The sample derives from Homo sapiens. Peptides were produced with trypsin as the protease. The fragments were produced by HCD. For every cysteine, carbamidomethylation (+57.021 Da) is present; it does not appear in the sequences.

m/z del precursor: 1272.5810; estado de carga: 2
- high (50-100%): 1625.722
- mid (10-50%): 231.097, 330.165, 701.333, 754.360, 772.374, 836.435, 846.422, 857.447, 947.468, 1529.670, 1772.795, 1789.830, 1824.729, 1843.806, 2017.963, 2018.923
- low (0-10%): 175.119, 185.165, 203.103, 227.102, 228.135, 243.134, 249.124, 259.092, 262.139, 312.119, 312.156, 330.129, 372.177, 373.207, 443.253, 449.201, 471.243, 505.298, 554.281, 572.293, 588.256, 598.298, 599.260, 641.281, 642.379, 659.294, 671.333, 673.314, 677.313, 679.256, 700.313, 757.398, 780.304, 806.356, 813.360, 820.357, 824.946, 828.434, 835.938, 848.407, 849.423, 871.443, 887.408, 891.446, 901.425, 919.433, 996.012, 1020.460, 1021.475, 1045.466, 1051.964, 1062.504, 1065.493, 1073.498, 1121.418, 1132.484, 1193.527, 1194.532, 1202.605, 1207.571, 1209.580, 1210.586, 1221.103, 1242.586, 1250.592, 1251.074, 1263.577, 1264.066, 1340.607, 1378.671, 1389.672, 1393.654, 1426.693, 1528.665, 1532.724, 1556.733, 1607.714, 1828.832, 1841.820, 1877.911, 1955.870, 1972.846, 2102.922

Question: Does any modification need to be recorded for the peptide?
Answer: No reportable modification.

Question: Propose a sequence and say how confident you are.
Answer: TEVIEEAFPGMFMDTPEDEKTK, 99%

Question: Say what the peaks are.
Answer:
505.298 y4
846.422 y7 +PED
947.468 y8 +T
1062.504 y9 +D
1193.527 y10 +M
1340.607 y11 +F
1528.665 y13 +GM
1625.722 y14 +P
813.360 y14++
1772.795 y15 +F
1843.806 y16 +A
1972.846 y17 +E
231.097 b2 +TE
330.165 b3 +V
443.253 b4 +I
572.293 b5 +E
701.333 b6 +E
772.374 b7 +A
919.433 b8 +F
1073.498 b10 +PG
1045.466 y9-NH3
1607.714 y14-H2O
1955.870 y17-NH3
312.156 b3-H2O
554.281 b5-H2O
754.360 b7-H2O
901.425 b8-H2O
203.103 a2
891.446 a8
1263.577 precursor-H2O++
1264.066 precursor-NH3++
227.102 int. PE
243.134 int. IE
259.092 int. EE
312.119 int. EEA-H2O
330.129 int. EEA
372.177 int. IEE
471.243 int. EVIE
679.256 int. PGMFMD
700.313 int. PEDEKT
1529.670 y13 isotope

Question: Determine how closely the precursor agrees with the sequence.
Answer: The mass error is +1.1 ppm, as the calculated m/z is 1272.5797.